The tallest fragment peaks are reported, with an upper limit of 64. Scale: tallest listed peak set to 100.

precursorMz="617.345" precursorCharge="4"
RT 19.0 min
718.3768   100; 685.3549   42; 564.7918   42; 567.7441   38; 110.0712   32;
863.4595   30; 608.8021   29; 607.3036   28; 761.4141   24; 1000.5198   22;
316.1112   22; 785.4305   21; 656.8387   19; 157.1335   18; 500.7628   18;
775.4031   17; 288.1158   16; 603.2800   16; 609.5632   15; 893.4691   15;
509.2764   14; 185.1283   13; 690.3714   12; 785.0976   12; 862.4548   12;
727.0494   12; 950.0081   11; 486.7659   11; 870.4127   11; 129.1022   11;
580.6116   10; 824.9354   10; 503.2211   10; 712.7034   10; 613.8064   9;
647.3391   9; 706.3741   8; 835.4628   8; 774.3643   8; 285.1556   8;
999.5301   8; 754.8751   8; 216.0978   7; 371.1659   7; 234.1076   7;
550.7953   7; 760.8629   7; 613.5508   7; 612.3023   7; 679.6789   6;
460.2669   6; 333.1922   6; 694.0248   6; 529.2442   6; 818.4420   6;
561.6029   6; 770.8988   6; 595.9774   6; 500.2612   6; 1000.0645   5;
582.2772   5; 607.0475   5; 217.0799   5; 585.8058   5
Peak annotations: 775.4031 y(14)²⁺ | 824.9354 y(15)²⁺ | 893.4691 y(16)²⁺ | 595.9774 y(16)³⁺ | 950.0081 y(17)²⁺ | 999.5301 y(18)²⁺ | 690.3714 y(19)³⁺ | 761.4141 y(22)³⁺ | 785.0976 y(23)³⁺ | 185.1283 b(2) | 157.1335 a(2) | 110.0712 imm(H) | 785.4305 y(23)³⁺ M+1
Likeliest peptide: LAGGVAVIHVGAATETEMKEKKAR - highly likely
Formula: C106H184N32O33S; Monoisotopic mass: 2465.3424 Da; Share of listed intensity explained: 22%; Cleavages seen: 8 of 23; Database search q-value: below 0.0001; Species: Akkermansia muciniphila; Measured neutral mass: 2465.351 Da; Residues the ladder does not order: G3-V5, G11-R24

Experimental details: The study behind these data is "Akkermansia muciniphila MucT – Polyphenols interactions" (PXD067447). The origin of the sample is Akkermansia muciniphila ATCC BAA-835. Sample details: strain: MucT (ATCC BAA-835); material: cells; medium: basal medium; treatment: vehicle control; time: 21 h. The digestion used trypsin. The fragmentation method was HCD, and the measurements were made on Orbitrap Exploris 480.